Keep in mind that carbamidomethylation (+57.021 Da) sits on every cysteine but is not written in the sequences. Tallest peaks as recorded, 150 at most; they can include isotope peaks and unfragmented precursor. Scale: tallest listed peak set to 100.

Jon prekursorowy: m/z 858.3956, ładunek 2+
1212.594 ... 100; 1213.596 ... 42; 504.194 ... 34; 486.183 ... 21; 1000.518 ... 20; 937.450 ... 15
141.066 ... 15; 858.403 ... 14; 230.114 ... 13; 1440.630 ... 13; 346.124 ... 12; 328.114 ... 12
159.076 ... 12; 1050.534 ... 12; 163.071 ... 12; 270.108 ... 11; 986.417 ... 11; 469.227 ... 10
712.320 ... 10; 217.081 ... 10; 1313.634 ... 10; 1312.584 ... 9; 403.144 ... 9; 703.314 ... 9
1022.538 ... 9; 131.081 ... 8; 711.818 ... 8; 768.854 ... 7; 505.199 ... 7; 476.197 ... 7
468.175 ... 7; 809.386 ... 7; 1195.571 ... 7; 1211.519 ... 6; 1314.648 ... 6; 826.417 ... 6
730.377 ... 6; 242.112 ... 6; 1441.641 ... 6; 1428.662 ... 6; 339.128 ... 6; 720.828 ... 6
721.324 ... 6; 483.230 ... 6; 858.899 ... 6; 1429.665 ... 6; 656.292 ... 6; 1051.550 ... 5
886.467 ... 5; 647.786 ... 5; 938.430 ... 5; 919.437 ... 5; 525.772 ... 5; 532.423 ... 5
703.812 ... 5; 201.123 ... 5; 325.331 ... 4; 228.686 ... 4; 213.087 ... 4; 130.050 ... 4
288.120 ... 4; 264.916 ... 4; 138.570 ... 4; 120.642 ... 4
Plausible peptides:
#1 GTEDTPDNRPQTQISG [very high]
Calculated mass: 1714.7758 Da; Error: +0.5 ppm; Explained intensity: 75%; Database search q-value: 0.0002
Peak identities: [(1212.59, "y11"), (1213.60, "y11+i"), (504.19, "b5"), (486.18, "b5-18"), (1000.52, "y9"), (141.07, "b2-18"), (230.11, "QT internal"), (1440.63, "b13"), (346.12, "TED internal"), (328.11, "TED-18 internal"), (159.08, "b2"), (163.07, "y2"), (270.11, "b3-18"), (986.42, "b9"), (712.32, "b13-17(2+)"), (217.08, "DT internal"), (1313.63, "y12"), (1312.58, "b12"), (403.14, "b4"), (131.08, "a2"), (711.82, "b13-18(2+)"), (768.85, "b14-17(2+)"), (505.20, "b5+i"), (476.20, "a5"), (1195.57, "y11-17"), (1211.52, "b11"), (1314.65, "y12+i"), (730.38, "y7"), (1441.64, "b13+i"), (1428.66, "y13"), (720.83, "b13(2+)"), (721.32, "b13(2+)+i"), (483.23, "PDNR internal"), (1429.67, "y13+i"), (886.47, "y8"), (647.79, "b12-18(2+)"), (201.12, "IS internal"), (213.09, "PD internal"), (288.12, "b3")]

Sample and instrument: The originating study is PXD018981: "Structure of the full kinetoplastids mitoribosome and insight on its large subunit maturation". Species in the dataset: Leishmania tarentolae and Trypanosoma cruzi cruzi. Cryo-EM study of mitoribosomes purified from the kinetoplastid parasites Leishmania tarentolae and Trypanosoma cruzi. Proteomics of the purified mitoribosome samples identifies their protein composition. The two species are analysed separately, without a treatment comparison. The digest was prepared with trypsin. Data were collected on Q Exactive.